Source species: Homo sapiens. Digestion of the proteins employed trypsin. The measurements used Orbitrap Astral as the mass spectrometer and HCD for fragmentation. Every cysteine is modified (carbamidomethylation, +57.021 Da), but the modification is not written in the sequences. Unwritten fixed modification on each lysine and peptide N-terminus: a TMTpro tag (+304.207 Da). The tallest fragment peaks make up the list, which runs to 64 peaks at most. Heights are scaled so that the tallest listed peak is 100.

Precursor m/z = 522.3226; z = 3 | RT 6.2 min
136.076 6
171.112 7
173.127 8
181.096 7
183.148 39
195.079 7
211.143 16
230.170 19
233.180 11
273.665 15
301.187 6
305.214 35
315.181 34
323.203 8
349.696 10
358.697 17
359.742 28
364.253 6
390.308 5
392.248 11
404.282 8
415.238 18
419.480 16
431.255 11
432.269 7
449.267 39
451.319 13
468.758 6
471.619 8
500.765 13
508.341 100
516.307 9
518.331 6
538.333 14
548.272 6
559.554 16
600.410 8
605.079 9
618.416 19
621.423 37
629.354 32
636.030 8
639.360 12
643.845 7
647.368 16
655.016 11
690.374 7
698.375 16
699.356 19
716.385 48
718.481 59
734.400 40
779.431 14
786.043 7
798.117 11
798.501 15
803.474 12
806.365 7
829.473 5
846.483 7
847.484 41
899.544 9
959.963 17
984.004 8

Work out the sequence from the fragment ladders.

The 3+ precursor ion, m/z 522.3226, has neutral mass 1563.946 Da.

y ladder, starting at 19.018 for water plus a proton, read from the C-terminus:
y1 451.319: +432.301 = K(+304.21)
y2 508.341: +57.022 = G
y3 621.423: +113.082 = L/I
y4 718.481: +97.058 = P
Interval from the last y ion to the full peptide (MH+): 846.47 = an open gap

The b-ion series, read from the N-terminus, with a start of 1.007 (one proton):
b1 392.248: +391.241 = S with the terminal +304.21
b2 449.267: +57.019 = G
b4 647.368: +198.101 = a gap consistent with P + T
b5 734.400: +87.032 = S
b6 847.484: +113.084 = L/I

Putting the steps together: SG[gap 198.101]SLPLGK. This is not a full sequence. Leu and Ile weigh the same, so both are written L.

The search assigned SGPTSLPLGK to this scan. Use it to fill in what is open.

The gap of 198.101 is PT, calculated 198.100.
Total: 1563.948 Da calculated, 1563.946 Da from the precursor.

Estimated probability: 99%
Fragment ions: 451.319 y1; 508.341 y2; 621.423 y3; 718.481 y4; 359.742 y4++; 392.248 b1; 449.267 b2; 647.368 b4; 734.400 b5; 847.484 b6; 431.255 b2-H2O; 629.354 b4-H2O; 716.385 b5-H2O; 829.473 b6-H2O; 364.253 a1; 171.112 internal-LG; 183.148 internal-LP-CO; 211.143 internal-LP; 305.214 tag ion